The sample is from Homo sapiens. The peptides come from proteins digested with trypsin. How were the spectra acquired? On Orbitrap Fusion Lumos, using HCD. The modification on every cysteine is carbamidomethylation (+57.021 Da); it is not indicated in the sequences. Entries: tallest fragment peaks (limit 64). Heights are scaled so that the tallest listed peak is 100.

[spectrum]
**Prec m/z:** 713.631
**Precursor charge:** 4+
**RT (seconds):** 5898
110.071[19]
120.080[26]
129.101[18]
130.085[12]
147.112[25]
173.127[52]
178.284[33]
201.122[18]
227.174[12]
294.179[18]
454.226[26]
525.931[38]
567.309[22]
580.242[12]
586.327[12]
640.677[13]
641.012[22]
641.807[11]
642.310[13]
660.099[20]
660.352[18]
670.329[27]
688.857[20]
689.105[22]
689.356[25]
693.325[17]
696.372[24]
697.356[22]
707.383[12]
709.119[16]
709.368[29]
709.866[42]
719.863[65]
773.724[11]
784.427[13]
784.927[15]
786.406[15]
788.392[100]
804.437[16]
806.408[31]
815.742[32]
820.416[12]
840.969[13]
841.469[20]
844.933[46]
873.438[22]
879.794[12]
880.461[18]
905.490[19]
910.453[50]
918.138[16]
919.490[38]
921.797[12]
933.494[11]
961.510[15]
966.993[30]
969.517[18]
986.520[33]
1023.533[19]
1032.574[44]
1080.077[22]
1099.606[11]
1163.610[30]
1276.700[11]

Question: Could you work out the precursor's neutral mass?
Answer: 2850.495 Da, which is the difference m/z − 1.00728 multiplied by 4.

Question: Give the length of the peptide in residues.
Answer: 23 amino acid residues.

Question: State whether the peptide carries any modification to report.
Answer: Nope.

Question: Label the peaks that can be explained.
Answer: 147.112 (y1) | 294.179 (y2) | 454.226 (y7++) | 670.329 (y10++) | 719.863 (y11++) | 788.392 (y12++) | 525.931 (y12+++) | 844.933 (y13++) | 910.453 (y14++) | 966.993 (y15++) | 1023.533 (y16++) | 1080.077 (y17++) | 879.794 (y21+++) | 660.099 (y21++++) | 918.138 (y22+++) | 688.857 (y22++++) | 580.242 (b5) | 693.325 (b6) | 806.408 (b7) | 919.490 (b8) | 1032.574 (b9) | 1163.610 (b10) | 1276.700 (b11) | 707.383 (b12++) | 815.742 (b20+++) | 129.101 (y1-H2O) | 130.085 (y1-NH3) | 709.119 (precursor-H2O++++) | 709.368 (precursor-NH3++++) | 227.174 (internal LL) | 110.071 (imm H) | 120.080 (imm F) | 660.352 (y21++++ M+1) | 689.105 (y22++++ M+1) | 689.356 (y22++++ M+2)

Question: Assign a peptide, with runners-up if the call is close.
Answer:
  VDNNHLLLLMIHVFRENEEQLFK, 99%